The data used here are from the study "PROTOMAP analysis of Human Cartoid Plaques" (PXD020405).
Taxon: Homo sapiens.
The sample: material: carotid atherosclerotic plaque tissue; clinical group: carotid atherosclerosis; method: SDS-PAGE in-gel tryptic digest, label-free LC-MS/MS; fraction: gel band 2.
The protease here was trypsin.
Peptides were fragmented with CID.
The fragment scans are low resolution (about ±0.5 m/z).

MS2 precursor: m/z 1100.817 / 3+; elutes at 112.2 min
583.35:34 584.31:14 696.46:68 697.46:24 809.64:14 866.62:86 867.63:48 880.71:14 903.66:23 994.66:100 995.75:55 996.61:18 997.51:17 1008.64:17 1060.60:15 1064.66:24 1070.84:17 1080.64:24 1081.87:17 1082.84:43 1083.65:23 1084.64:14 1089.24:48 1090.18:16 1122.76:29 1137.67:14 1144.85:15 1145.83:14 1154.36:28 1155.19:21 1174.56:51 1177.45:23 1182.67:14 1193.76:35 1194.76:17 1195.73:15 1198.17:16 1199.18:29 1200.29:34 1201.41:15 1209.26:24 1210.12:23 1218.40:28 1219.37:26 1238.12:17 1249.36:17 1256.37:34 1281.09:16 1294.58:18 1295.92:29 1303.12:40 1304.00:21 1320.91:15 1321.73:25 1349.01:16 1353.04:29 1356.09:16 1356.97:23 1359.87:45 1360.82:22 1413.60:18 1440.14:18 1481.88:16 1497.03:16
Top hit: QGYQLAEDGHTC[Carbamidomethyl]TDIDEC[Propionamide]AQGAGILC[Carbamidomethyl]TFR (confidence 0.60); something else (confidence 0.40)
Neutral mass: 3299.429 Da
Matched peaks:
583.35 34 y4
584.31 14 y4 13C
696.46 68 y5
697.46 24 y5 13C
809.64 14 y6
866.62 86 y7
867.63 48 y7 13C
880.71 14 n/a
903.66 23 n/a
994.66 100 y9
995.75 55 y9 13C
996.61 18 n/a
997.51 17 n/a
1008.64 17 n/a
1060.60 15 n/a
1064.66 24 n/a
1070.84 17 n/a
1080.64 24 n/a
1081.87 17 n/a
1082.84 43 n/a
1083.65 23 n/a
1084.64 14 n/a
1089.24 48 n/a
1090.18 16 n/a
1122.76 29 y10
1137.67 14 n/a
1144.85 15 n/a
1145.83 14 n/a
1154.36 28 b20(2+)
1155.19 21 n/a
1174.56 51 n/a
1177.45 23 n/a
1182.67 14 b11-H2O or b21(2+)
1193.76 35 y11
1194.76 17 y11 13C
1195.73 15 n/a
1198.17 16 n/a
1199.18 29 n/a
1200.29 34 n/a
1201.41 15 n/a
1209.26 24 b22-H2O(2+)
1210.12 23 n/a
1218.40 28 b22(2+)
1219.37 26 n/a
1238.12 17 n/a
1249.36 17 n/a
1256.37 34 y22(2+)
1281.09 16 n/a
1294.58 18 n/a
1295.92 29 n/a
1303.12 40 b24(2+)
1304.00 21 n/a
1320.91 15 y23(2+)
1321.73 25 n/a
1349.01 16 n/a
1353.04 29 n/a
1356.09 16 n/a
1356.97 23 n/a
1359.87 45 b25(2+)
1360.82 22 n/a
1413.60 18 n/a
1440.14 18 n/a
1481.88 16 n/a
1497.03 16 n/a